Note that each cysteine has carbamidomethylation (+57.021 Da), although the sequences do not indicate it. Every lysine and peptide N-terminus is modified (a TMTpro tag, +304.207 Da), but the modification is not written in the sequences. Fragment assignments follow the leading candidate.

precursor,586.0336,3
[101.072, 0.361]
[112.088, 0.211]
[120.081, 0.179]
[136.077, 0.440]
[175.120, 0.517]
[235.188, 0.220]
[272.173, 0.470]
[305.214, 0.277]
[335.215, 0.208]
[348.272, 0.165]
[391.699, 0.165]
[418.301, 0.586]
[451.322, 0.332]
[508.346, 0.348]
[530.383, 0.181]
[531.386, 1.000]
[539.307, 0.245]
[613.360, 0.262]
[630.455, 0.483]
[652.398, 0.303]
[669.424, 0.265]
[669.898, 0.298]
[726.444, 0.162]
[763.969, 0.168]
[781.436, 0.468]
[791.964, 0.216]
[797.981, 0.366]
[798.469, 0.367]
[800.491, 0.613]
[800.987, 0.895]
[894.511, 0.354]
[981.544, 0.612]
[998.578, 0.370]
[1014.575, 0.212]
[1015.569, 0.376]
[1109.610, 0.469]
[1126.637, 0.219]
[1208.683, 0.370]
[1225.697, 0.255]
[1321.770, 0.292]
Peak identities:
175.120	y1 +R
272.173	y2 +P
669.424	y5 +LQR
335.215	y5^2
798.469	y6 +E
998.578	y8 +SI
1126.637	y9 +Q
1225.697	y10 +V
613.360	y10^2
669.898	y11^2 +L
418.301	b1 +L
531.386	b2 +L
630.455	b3 +V
539.307	y4-17
652.398	y5-17
781.436	y6-17
894.511	y7-17
981.544	y8-17
1109.610	y9-17
1208.683	y10-17
1321.770	y11-17
101.072	Q immonium
112.088	R-17 immonium
305.214	intact tag
Proposed peptide: LLVQSIELQRPR
Match probability: 99%
Calculated mass: 1755.0691 Da
Mass error: +5.6 ppm
Share of listed intensity explained: 65%
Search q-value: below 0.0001

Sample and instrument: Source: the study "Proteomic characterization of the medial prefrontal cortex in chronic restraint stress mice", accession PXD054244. This sample is of Mus musculus origin. Conditions of this sample: material: medial prefrontal cortex. Digestion: trypsin. Mass spectrometer used: Orbitrap Fusion Lumos.